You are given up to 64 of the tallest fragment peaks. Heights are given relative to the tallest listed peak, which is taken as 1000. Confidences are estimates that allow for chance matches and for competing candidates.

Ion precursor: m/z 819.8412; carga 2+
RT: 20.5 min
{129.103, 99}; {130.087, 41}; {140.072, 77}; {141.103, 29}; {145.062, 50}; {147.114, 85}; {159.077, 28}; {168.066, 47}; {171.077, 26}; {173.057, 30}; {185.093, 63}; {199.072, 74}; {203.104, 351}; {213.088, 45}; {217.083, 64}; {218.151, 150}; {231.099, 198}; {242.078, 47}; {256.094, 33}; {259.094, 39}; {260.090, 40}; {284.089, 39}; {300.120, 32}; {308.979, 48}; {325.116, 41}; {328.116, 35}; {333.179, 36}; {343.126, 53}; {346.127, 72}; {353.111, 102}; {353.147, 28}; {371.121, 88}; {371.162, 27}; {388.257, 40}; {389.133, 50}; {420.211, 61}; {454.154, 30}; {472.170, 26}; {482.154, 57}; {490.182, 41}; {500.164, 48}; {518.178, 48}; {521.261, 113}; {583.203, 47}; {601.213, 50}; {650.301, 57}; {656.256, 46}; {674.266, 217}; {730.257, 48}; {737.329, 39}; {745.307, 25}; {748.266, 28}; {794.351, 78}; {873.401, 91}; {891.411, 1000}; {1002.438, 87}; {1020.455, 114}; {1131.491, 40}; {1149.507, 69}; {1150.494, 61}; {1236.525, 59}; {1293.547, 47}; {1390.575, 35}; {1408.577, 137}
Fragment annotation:
891.411	y9
203.104	a2
231.099	b2
218.151	y2
1408.577	y14
1020.455	y10
521.261	y5
129.103	y1-H2O
873.401	y9-H2O
1002.438	y10-H2O
147.114	y1
794.351	y8
199.072	internal SE-H2O
346.127	b3
1149.507	y11
217.083	internal SE
420.211	y4
1236.525	y12
650.301	y6
145.062	internal GS
601.213	b6-H2O
389.133	internal EDGS
730.257	b7-H2O
242.078	internal DGS-H2O
1293.547	y13
213.088	b2-H2O
130.087	y1-NH3
490.182	b5
1131.491	y11-H2O
260.090	internal DGS
259.094	internal EE
737.329	y7
333.179	y3
328.116	b3-H2O
1390.575	y14-H2O
173.057	internal DG
748.266	b7
472.170	b5-H2O
Possible sequences: {"TEDGSEEPGSETSDAK": "99%"}
Mods: none; Formula: C63H99N17O34; Theoretical neutral mass: 1637.6540 Da; From protein: Microtubule-associated protein tau (MAPT, P10636); Position in protein: 52-67; Taxon: Homo sapiens; Peptide ends: one end was not made by the enzyme

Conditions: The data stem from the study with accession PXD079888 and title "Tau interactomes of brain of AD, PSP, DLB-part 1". The sample under study is from Homo sapiens. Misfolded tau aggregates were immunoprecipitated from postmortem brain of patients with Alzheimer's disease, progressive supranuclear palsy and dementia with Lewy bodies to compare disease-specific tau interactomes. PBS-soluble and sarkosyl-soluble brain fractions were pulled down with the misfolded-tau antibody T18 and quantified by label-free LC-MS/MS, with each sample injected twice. Conditions of this sample: material: postmortem brain; clinical group: progressive supranuclear palsy; treatment: pull-down with T18 anti-misfolded tau antibody. Digestion: trypsin. Which instrument and fragmentation? Q Exactive and HCD.